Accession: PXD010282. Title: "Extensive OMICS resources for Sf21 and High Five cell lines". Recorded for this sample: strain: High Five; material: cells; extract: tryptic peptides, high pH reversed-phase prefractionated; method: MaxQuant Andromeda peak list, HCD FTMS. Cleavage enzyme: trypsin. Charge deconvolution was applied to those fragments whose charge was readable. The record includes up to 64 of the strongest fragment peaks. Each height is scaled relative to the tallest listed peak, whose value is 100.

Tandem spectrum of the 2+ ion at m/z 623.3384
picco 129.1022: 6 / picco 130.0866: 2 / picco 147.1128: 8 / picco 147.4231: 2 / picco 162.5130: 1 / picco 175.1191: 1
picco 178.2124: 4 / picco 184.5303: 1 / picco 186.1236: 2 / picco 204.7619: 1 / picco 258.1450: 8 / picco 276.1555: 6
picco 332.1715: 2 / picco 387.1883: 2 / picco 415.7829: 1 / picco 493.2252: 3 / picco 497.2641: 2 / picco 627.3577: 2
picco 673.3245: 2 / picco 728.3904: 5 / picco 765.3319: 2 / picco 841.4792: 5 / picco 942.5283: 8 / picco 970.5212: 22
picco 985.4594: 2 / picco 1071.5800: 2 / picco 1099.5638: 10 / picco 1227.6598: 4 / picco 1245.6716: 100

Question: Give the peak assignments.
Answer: y(1)-H2O (129.1022) | y(1)-NH3 (130.0866) | y(1) (147.1128) | y(2)-H2O (258.1450) | y(2) (276.1555) | y(3)-H2O (387.1883) | b(6) (728.3904) | b(7) (841.4792) | a(8) (942.5283) | b(8) (970.5212) | b(9) (1099.5638) | p (1245.6716)

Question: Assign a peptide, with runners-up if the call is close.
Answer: LRDIETLEEK
Match confidence: 99%

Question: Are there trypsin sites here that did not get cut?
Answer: After R2; 1 in total.

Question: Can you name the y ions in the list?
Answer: y1 and y2.